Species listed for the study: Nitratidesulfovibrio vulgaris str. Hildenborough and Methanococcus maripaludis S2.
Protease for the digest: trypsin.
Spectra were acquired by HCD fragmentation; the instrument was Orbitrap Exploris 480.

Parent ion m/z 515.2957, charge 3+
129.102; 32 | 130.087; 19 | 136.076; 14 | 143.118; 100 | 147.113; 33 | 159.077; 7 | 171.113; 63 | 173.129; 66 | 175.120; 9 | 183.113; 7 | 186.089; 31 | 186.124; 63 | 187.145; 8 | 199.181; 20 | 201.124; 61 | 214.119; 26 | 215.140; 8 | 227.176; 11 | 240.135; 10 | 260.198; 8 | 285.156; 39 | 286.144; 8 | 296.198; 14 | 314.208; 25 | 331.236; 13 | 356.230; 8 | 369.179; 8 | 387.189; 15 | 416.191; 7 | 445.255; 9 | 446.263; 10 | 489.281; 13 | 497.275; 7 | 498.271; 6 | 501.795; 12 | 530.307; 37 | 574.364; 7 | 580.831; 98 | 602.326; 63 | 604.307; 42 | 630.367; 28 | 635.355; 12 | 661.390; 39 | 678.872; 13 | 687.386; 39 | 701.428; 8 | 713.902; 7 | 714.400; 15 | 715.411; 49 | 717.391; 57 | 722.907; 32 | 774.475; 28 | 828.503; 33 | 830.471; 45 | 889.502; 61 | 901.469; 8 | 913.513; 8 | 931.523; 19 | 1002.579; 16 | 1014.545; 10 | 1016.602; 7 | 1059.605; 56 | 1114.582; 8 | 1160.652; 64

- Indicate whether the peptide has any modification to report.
  None.

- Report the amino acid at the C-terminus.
  It is lysine (K).

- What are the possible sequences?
  VANVTGLDISKDAIK (99%)

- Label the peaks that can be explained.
  129.102: y1-H2O
130.087: y1-NH3
143.118: a2
147.113: y1
159.077: internal-TG
171.113: b2
186.089: internal-AN
186.124: internal-NV-CO
214.119: internal-NV
260.198: y2
285.156: b3
314.208: y3-NH3
331.236: y3
387.189: internal-TGLD
445.255: y8++
446.263: y4
501.795: y9++
530.307: y10++
580.831: y11++
630.367: y12++
661.390: y6
678.872: y13-NH3++
687.386: y13++
713.902: y14-H2O++
714.400: y14-NH3++
722.907: y14++
774.475: y7
889.502: y8
1002.579: y9
1059.605: y10
1160.652: y11
Probable second peptide in the scan: VTILDVNTR, 2+, precursor 515.80. Ions: y1 175.120, b2 201.124, y4 489.281, y5 604.307, y6 717.391, y7 830.471, y8 931.523